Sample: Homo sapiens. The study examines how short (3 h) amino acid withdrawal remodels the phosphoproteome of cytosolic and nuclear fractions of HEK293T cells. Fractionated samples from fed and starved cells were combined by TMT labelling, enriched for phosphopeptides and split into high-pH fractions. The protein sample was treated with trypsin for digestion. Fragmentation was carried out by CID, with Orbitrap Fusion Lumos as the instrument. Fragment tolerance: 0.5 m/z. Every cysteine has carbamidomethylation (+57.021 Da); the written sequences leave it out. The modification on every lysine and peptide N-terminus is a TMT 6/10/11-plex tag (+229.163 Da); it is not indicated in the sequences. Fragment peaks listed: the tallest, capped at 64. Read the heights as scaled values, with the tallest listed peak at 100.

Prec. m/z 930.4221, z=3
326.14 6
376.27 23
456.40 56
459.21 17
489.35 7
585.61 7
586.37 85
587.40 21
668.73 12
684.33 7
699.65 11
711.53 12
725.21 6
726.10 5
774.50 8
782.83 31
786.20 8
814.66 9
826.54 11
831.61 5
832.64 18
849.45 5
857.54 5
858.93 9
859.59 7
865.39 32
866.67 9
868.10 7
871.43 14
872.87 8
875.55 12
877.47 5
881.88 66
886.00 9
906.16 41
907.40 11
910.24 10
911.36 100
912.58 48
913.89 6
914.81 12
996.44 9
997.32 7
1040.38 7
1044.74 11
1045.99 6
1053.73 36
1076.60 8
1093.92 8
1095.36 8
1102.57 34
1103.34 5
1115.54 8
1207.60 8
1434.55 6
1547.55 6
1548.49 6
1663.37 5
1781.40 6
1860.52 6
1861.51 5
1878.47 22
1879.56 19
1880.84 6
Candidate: ASAPQS[+79.9663]DEGS[+79.9663]DIDSEPDLPLK (95%)
Mods: phosphorylation on S6 and phosphorylation on S10
Error: -1.9 ppm
Matched intensity: 60%
Bond coverage: 12 of 20
Source protein: Paired box protein Pax-3 (PAX3, P23760)
Position in protein: 196-216
Protein's organism: Homo sapiens
Residues the ladder does not order: A1-A3, P4-Q5, S6-E8, G9-D11, D13-S14
Fragment assignments:
- 376.27: y1
- 456.40: y6 2+
- 459.21: b3
- 489.35: y2
- 586.37: y3
- 587.40: y3 iso1
- 668.73: b11-H3PO4 2+
- 684.33: b5
- 699.65: y4
- 725.21: b12-H3PO4 2+
- 774.50: b12 2+
- 782.83: b13-H3PO4 2+
- 814.66: y5
- 826.54: b14-H3PO4 2+
- 866.67: b14-H2O 2+ or b14-NH3 2+
- 875.55: b14 2+
- 911.36: y6
- 1040.38: y7
- 1044.74: y16-H2O 2+ or y16-NH3 2+
- 1045.99: b17 2+
- 1053.73: y16 2+ or b18-H3PO4 2+
- 1093.92: b18-H2O 2+ or b18-NH3 2+
- 1095.36: b8
- 1102.57: b18 2+
- 1207.60: b20 2+
- 1434.55: b11
- 1547.55: b12
- 1548.49: b12 iso1
- 1860.52: b15-H2O
- 1861.51: b15-H2O iso1
- 1878.47: b15
- 1879.56: b15 iso1